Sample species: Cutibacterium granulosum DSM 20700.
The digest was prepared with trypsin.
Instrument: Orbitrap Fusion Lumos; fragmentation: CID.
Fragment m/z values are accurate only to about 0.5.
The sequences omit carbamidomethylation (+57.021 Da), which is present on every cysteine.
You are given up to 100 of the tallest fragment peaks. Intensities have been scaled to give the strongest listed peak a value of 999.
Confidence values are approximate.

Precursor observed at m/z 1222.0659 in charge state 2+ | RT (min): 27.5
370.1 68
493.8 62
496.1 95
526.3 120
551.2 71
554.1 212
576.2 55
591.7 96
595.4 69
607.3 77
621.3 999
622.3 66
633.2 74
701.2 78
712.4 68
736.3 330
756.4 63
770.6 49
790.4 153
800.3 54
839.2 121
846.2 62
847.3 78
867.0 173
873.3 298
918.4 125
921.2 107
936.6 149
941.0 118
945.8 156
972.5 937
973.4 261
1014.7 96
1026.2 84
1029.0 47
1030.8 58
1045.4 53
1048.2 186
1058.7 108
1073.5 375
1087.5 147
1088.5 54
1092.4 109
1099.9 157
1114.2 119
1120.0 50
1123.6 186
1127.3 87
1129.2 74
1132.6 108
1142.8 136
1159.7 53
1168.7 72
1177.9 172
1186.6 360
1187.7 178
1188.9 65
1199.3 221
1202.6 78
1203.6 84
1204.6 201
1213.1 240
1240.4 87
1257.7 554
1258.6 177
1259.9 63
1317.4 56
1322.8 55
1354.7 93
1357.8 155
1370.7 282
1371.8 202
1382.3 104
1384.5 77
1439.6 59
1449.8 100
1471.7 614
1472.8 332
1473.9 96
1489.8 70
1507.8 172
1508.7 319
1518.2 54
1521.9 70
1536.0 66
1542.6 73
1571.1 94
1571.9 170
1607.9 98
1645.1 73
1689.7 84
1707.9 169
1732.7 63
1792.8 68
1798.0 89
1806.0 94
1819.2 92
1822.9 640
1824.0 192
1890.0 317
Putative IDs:
1. WMVHGTSHHLGLDVHDCSQAR | very strong
Share of listed intensity explained: 56%; Order not shown by the fragments: M2-H4, G5-T6, S7-H8, G11-L12, C17-R21
Fragment annotation: 526.3 a4; 621.3 y5; 622.3 y5 13C; 712.4 b6; 736.3 y6; 873.3 y7; 918.4 b8-H2O; 936.6 b8 or y17-H2O^2+; 945.8 y17^2+; 972.5 y8; 973.4 y8 13C; 1073.5 b9; 1087.5 y9; 1088.5 y9 13C; 1129.2 y20^2+; 1168.7 b10-H2O; 1186.6 b10; 1187.7 b10 13C; 1213.1 precursor-H2O^2+; 1257.7 y11; 1258.6 y11 13C; 1370.7 y12; 1371.8 y12 13C; 1471.7 b13; 1472.8 b13 13C; 1489.8 y13-H2O; 1507.8 y13; 1707.9 b15; 1822.9 b16; 1824.0 b16 13C; 1890.0 y17